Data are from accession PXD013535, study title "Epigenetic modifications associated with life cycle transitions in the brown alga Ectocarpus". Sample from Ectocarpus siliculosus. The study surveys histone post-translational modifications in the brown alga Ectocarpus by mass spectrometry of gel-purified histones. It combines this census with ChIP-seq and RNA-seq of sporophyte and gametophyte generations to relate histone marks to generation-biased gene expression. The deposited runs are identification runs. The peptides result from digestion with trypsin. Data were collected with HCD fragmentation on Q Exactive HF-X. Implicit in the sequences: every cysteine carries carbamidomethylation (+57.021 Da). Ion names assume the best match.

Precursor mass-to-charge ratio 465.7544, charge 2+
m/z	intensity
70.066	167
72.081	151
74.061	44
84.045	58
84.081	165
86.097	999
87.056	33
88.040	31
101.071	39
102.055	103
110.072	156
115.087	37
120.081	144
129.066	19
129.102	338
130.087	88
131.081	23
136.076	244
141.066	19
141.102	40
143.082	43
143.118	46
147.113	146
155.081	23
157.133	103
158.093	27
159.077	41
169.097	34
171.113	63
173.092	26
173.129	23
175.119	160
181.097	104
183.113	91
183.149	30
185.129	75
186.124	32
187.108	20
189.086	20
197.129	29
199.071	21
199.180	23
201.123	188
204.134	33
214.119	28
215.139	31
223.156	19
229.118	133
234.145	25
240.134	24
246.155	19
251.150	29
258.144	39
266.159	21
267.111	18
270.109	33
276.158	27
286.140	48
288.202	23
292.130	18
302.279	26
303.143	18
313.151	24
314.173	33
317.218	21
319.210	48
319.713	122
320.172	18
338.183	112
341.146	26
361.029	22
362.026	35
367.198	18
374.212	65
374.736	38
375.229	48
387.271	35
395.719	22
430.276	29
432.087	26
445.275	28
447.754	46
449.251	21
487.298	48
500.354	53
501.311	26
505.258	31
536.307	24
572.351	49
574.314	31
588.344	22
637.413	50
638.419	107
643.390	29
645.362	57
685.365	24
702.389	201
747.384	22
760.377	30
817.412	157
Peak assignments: 175.119 y1 +R; 374.212 y3 +AQ; 487.298 y4 +L; 588.344 y5 +T; 645.362 y6 +G; 702.389 y7 +G; 817.412 y8 +D; 229.118 b2 +LD; 286.140 b3 +G; 158.093 y1-NH3; 685.365 y7-NH3; 201.123 a2; 258.144 a3; 74.061 immonium T; 84.045 immonium Q-NH3; 86.097 immonium L/I; 88.040 immonium D; 101.071 immonium Q
ID: LDGGTLAQR - 99%
Mods: none | Formula: C38H67N13O14 | Calculated mass: 929.4930 Da | Mass error: +1.3 ppm | Protein: Serine/threonine-protein kinase CTR1 (PK, D8LRV2) | Taxon: Ectocarpus siliculosus | Measured neutral mass: 929.494 Da | Stretches of unproven order: A7-Q8